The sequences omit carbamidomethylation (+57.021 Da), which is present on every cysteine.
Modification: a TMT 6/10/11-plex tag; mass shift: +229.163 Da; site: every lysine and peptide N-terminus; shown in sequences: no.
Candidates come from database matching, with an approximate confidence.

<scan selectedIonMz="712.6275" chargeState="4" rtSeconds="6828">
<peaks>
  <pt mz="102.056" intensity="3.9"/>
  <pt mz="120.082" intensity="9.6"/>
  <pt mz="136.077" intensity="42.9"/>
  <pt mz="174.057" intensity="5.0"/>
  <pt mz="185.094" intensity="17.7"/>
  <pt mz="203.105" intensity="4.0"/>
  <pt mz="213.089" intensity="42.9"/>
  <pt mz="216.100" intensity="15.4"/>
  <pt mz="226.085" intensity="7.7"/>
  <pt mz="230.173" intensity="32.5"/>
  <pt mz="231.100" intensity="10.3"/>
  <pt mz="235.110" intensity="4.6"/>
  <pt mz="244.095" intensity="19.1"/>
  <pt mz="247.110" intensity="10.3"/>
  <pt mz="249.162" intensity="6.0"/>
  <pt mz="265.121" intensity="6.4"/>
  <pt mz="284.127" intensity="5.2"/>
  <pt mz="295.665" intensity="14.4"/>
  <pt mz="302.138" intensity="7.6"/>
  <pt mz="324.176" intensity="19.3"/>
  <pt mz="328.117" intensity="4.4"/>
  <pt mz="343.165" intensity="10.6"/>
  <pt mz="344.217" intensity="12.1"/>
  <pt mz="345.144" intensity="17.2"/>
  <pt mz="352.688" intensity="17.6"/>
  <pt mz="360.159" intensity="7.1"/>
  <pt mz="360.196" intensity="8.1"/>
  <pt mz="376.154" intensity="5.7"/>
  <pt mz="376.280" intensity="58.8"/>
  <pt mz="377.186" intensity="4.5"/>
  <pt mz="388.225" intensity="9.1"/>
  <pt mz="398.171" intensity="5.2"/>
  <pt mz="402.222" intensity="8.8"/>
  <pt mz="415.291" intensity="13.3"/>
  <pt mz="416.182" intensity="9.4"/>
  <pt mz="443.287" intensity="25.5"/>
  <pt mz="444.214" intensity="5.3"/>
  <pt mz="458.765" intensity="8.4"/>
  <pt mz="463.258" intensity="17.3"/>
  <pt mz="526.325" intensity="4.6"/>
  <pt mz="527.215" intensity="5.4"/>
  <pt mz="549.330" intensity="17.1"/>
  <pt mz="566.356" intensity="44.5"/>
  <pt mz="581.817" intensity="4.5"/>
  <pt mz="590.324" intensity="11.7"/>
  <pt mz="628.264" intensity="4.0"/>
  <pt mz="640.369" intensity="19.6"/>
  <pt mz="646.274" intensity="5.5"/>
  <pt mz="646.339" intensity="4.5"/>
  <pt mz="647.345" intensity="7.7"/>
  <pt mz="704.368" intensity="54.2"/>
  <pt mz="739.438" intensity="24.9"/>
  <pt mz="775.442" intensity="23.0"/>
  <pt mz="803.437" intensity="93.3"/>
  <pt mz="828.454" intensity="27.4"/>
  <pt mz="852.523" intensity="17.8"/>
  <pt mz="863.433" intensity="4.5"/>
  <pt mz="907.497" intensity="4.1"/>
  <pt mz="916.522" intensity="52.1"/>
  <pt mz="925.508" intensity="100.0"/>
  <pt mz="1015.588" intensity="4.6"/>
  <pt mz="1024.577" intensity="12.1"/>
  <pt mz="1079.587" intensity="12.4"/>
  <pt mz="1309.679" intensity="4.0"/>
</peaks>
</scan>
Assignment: NVM(ox)GGVLYTEATNEVVPDFW(kyn)K (confidence 90%)
Modified residues: oxidation on M3 and oxidation to kynurenine on W20; Precursor error: +8.5 ppm; Share of listed intensity explained: 86%; Backbone bonds with an ion: 14 of 20; Source protein: Electron-transferring-flavoprotein dehydrogenase (Dhaf_2774, B8FX79); Position in protein: 42-62; Protein's organism: Desulfitobacterium hafniense; Residues whose order the peaks leave open: T9-E10, A11-V15, D18-F19
Fragment assignments:
imm(E): 102.06
imm(F): 120.08
imm(Y): 136.08
int PD-CO: 185.09
int TE-CO: 203.11
int PD: 213.09
int TN: 216.10
int NE-H2O: 226.09
intact tag: 230.17
int TE: 231.10
int NE: 244.10
int YT-H2O: 247.11
int YT: 265.12
int TEA-H2O: 284.13
int TEA: 302.14
int NEV: 343.17
b1: 344.22
int TNE: 345.14
int PDF: 360.16
y1: 376.28
a2: 415.29
int EATN: 416.18
b2: 443.29
int TNEV: 444.21
y5 2+: 463.26
b3-CH4SO: 526.33
y2-NH3: 549.33
y2: 566.36
b3: 590.32
b5-CH4SO: 640.37
b4: 647.35
b5: 704.37
b6-CH4SO: 739.44
a6: 775.44
b6: 803.44
y4: 828.45
b7-CH4SO: 852.52
y5-H2O: 907.50
b7: 916.52
y5: 925.51
b8-CH4SO: 1015.59
y6: 1024.58
b8: 1079.59
b10: 1309.68

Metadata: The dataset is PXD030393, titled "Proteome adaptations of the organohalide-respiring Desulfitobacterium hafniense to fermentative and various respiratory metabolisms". The sample was taken from Desulfitobacterium hafniense DCB-2. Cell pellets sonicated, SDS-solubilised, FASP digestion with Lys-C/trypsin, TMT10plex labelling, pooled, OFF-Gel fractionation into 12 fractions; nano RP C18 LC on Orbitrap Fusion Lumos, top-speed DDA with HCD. The sample: strain: DCB-2; material: cells; extract: OFF-Gel peptide fraction; fraction: 01. Digestion of the proteins employed trypsin. The mass spectrometer used was Orbitrap Fusion Lumos, with HCD as the fragmentation method.